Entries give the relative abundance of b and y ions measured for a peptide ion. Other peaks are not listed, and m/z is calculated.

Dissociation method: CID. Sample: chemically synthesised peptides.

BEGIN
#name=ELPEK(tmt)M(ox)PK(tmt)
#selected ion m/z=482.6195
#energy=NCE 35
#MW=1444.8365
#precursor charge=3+
602.362=1.00 [y6++]
237.168=0.44 [y2++]
376.276=0.44 [y1]
310.686=0.33 [y3++]
489.315=0.33 [y4++]
620.364=0.33 [y3]
826.487=0.33 [b5]
413.747=0.22 [b5++]
469.229=0.22 [b4]
243.134=0.11 [b2]
535.791=0.11 [b7++]
553.836=0.11 [y5++]
END

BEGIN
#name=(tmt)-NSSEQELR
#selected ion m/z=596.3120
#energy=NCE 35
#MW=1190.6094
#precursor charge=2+
904.421=1.00 [b6]
288.203=0.64 [y2]
647.320=0.29 [b4]
545.304=0.26 [y4]
1017.505=0.18 [b7]
775.378=0.17 [b5]
848.411=0.11 [y7]
518.277=0.08 [b3]
344.213=0.07 [b1]
175.119=0.06 [y1]
431.245=0.05 [b2]
761.379=0.05 [y6]
417.246=0.02 [y3]
674.347=0.02 [y5]
END

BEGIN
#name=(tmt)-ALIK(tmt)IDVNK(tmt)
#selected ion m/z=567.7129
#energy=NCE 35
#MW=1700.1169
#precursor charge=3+
556.876=1.00 [b6++]
589.387=0.82 [y3]
442.820=0.23 [b4++]
499.362=0.18 [b5++]
587.882=0.15 [y6++]
644.424=0.14 [y7++]
704.414=0.14 [y4]
663.431=0.13 [b8++]
700.966=0.13 [y8++]
490.319=0.10 [y2]
414.291=0.09 [b2]
301.207=0.08 [b1]
376.276=0.08 [y1]
527.375=0.08 [b3]
606.410=0.08 [b7++]
817.498=0.08 [y5]
1112.744=0.03 [b6]
884.633=0.02 [b4]
188.642=0.01 [y1++]
END